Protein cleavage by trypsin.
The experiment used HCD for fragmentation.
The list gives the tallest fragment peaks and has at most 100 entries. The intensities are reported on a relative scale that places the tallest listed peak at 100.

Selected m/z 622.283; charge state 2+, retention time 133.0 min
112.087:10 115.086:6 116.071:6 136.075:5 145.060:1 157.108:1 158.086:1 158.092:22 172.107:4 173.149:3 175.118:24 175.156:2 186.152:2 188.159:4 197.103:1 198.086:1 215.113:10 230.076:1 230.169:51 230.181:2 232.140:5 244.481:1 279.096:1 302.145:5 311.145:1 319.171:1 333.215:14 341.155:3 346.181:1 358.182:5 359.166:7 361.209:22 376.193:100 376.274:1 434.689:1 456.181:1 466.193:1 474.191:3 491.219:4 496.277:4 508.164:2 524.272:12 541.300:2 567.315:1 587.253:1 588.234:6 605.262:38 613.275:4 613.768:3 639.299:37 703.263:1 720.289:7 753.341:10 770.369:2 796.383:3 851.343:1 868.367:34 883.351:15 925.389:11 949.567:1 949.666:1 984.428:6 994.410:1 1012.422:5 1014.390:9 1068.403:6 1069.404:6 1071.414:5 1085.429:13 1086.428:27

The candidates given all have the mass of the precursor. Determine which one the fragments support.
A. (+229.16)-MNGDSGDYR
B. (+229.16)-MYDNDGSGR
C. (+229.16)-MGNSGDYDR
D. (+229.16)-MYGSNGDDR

B: (+229.16)-MYDNDGSGR. Matched b and y ions per candidate: 3 for A, 15 for B, 3 for C and 5 for D.

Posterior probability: 99%
Marked peaks:
imm(R-NH3) 112.09
imm(Y) 136.08
internal GS 145.06
y1-H2O 157.11
y1-NH3 158.09
y1 175.12
y2-NH3 215.11
internal DN 230.08
whole tag 230.17
y2 232.14
internal YD 279.10
y3-NH3 302.15
y3 319.17
a1 333.22
y4-H2O 358.18
y4-NH3 359.17
b1 361.21
y4 376.19
y5-NH3 474.19
y5 491.22
a2 496.28
internal YDND 508.16
b2 524.27
y6-H2O 587.25
y6-NH3 588.23
y6 605.26
precursor-H2O^2 613.28
precursor-NH3^2 613.77
b3 639.30
y7-NH3 703.26
y7 720.29
b4 753.34
b5-NH3 851.34
b5 868.37
y8 883.35
b6 925.39
a7 984.43
b7-H2O 994.41
b7 1012.42